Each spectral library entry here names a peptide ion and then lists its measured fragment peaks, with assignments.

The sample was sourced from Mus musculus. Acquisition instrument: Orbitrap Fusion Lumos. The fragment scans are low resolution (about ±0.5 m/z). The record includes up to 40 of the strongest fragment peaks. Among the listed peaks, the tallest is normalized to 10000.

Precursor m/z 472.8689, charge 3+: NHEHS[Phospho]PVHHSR
#1 129.06;5854
#2 175.08;3190 [y1]
#3 200.22;2930 [y3 2+]
#4 234.14;2459 [b2-H2O]
#5 235.15;4597
#6 252.09;6829 [b2]
#7 262.12;2961 [y2]
#8 267.11;3303
#9 268.69;6700 [y4 2+]
#10 272.06;2510
#11 313.05;2486
#12 328.82;3025
#13 336.23;2084
#14 338.23;2329
#15 342.87;3426 [b6-H3PO4 2+ or b5 2+]
#16 357.08;7804
#17 366.68;2465 [y6 2+]
#18 378.75;2783
#19 381.19;2171 [b3 or y3-H2O]
#20 382.23;2385 [y3-NH3 or b10-H3PO4 3+]
#21 383.04;2846
#22 384.78;3126
#23 399.23;8616 [y3]
#24 400.27;2739 [y3 isotope]
#25 401.33;3269 [y7-H3PO4 2+]
#26 403.02;10000
#27 405.70;3000
#28 415.08;2312 [b10 3+]
#29 422.95;2008
#30 427.15;2354
#31 428.93;2789
#32 432.21;4846
#33 434.49;2356
#34 438.28;1999
#35 440.34;2424 [p-H3PO4 3+]
#36 455.23;3563
#37 469.94;3115 [y8-H3PO4 2+]
#38 536.29;7003 [y4]
#39 616.33;2699
#40 732.40;2545 [y6]
Certainty: secure